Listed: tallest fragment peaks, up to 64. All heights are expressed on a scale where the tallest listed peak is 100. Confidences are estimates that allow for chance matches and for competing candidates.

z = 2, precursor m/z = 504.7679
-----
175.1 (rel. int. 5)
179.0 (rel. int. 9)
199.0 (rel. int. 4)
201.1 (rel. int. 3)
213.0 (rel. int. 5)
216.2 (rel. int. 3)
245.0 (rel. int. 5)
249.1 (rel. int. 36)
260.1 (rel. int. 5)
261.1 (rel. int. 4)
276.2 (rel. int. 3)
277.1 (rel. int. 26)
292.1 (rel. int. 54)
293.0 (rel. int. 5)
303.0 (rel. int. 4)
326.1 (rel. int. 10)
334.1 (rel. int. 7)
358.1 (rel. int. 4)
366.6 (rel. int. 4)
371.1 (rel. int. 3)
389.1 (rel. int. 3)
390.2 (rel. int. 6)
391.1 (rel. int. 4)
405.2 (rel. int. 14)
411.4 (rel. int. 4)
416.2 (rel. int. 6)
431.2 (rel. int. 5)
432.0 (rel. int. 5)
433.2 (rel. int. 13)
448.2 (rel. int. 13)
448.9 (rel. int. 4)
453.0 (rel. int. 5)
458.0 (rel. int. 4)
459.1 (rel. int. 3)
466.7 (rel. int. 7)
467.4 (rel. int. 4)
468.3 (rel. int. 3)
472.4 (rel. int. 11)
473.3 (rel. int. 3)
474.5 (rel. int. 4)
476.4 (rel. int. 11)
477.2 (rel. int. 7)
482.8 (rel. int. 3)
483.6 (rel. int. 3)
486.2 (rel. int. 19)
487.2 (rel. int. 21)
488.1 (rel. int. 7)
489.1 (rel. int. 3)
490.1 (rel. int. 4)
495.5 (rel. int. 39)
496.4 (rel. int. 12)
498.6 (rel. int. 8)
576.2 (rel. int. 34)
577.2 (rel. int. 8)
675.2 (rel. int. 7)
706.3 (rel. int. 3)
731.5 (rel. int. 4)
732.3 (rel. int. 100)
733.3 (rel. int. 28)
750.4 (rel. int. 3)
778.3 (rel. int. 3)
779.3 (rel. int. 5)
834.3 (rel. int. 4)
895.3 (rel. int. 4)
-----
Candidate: LYGVC[+57.0215]IQR
Confidence: 0.99
Mods: carbamidomethylation on C5
Chemical formula: C44H73N13O12S
Calculated monoisotopic mass: 1007.5222 Da
Precursor mass error: -1.0 ppm
Share of listed intensity explained: 53%
Backbone bonds with an ion: 7 of 7
Observed mass: 1007.521 Da
Peptide ends: one end was not made by the enzyme
Order not shown by the fragments: none
Explained peaks:
175.1  y1
416.2  y3
576.2  y4
675.2  y5
732.3  y6
895.3  y7
448.2  y7++
277.1  b2
334.1  b3
433.2  b4
706.3  b6
834.3  b7
249.1  a2
405.2  a4
495.5  precursor-H2O++
577.2  y4 isotope
733.3  y6 isotope

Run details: Experimental condition: run type: standard; material: synthetic tryptic peptide pool. The mass spectrometer used was Orbitrap Fusion ETD, with CID as the fragmentation method. Fragment masses are of low resolution, good to about 0.5 m/z. The peptides are synthetic standards.